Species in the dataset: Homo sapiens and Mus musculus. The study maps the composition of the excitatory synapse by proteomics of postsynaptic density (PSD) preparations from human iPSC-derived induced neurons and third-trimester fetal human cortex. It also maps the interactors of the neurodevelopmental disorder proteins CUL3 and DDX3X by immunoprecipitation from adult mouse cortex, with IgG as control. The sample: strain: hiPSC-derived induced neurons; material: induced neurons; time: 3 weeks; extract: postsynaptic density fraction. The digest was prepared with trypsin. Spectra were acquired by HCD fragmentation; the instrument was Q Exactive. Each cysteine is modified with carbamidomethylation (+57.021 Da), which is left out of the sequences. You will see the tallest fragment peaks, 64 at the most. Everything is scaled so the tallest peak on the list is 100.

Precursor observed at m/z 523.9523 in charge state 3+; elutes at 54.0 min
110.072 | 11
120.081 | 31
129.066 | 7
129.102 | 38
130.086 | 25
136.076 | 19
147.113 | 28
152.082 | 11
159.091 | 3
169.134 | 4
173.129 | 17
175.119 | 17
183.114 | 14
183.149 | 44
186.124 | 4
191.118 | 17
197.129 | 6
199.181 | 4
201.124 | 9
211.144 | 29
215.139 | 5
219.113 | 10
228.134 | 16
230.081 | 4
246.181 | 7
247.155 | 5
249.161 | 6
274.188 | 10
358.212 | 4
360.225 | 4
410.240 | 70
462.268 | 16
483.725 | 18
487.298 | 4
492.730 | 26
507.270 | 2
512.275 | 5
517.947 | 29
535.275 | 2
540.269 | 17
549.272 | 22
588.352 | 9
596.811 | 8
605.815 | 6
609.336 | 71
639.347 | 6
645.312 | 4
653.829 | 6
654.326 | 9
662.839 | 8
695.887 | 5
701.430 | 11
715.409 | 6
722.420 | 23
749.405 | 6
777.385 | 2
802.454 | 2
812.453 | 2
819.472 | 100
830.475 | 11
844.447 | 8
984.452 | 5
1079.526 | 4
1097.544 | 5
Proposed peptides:
* [Acetyl]-HLREYQDLLNVK, 0.70
Precursor neutral mass: 1568.835 Da
Fragment ions:
129.102 → y(1)-H2O
517.947 → precursor-H2O+++
147.113 → y(1)
492.730 → b(7)++
130.086 → y(1)-NH3
549.272 → b(8)++
136.076 → imm. Y
483.725 → b(7)-H2O++
540.269 → b(8)-H2O++
110.072 → imm. H
152.082 → a(1)
654.326 → b(10)-NH3++
596.811 → b(9)-H2O++
662.839 → b(10)++
246.181 → y(2)
653.829 → b(10)-H2O++
639.347 → y(10)++
605.815 → b(9)++
695.887 → y(11)++
984.452 → b(7)
1097.544 → b(8)
1079.526 → b(8)-H2O
360.225 → y(3)
812.453 → y(7)-NH3